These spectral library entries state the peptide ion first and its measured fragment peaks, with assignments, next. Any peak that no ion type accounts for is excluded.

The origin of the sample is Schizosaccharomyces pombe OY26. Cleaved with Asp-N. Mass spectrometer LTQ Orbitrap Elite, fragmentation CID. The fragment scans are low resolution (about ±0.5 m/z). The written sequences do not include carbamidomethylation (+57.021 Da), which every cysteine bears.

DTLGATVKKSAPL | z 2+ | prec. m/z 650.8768
229.07 -- 0.89 (y2)
312.23 -- 0.20 (b3-H2O)
440.19 -- 0.10 (b5-H2O)
458.25 -- 0.20 (b5)
486.32 -- 0.50 (y10 2+)
515.32 -- 0.33 (y5)
536.92 -- 0.20 (b11 2+)
541.14 -- 0.21 (b6-H2O)
542.92 -- 0.87 (y11 2+)
585.40 -- 0.23 (b12 2+)
593.36 -- 0.55 (y12 2+)
725.37 -- 0.10 (y7-NH3)
742.42 -- 0.28 (y7)
843.48 -- 0.53 (y8)
844.46 -- 0.22 (y8 isotope)
914.49 -- 0.34 (y9 or b9)
953.54 -- 0.12 (y10-H2O)
971.49 -- 0.33 (y10)
972.53 -- 0.11 (y10 isotope)
1054.56 -- 0.52 (b11-H2O)
1055.73 -- 0.24 (b11-H2O isotope)
1072.51 -- 1.00 (b11)
1073.51 -- 0.56 (b11 isotope)
Posterior probability: 0.99

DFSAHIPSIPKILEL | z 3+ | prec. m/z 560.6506
235.02 -- 0.10 (a2)
263.08 -- 0.07 (b2)
356.68 -- 0.50 (y6 2+)
384.65 -- 0.03 (b7 2+)
413.32 -- 0.03 (y7 2+)
475.70 -- 0.34 (b9-H2O 2+)
484.77 -- 0.30 (b9 2+)
533.42 -- 0.03 (b10 2+)
671.24 -- 0.13 (b6)
694.48 -- 0.05 (y6-H2O)
700.50 -- 0.12 (y13-H2O 2+)
709.89 -- 0.89 (y13 2+)
712.42 -- 1.00 (y6)
713.44 -- 0.37 (y6 isotope)
765.98 -- 0.22 (b14-H2O 2+)
774.65 -- 0.16 (y14-NH3 2+ or b14 2+)
837.32 -- 0.15 (b8-H2O)
838.48 -- 0.05 (b8-H2O isotope)
855.45 -- 0.14 (b8)
856.49 -- 0.05 (b8 isotope)
968.38 -- 0.29 (b9)
969.40 -- 0.13 (b9 isotope)
1009.57 -- 0.03 (y9)
Posterior probability: 0.99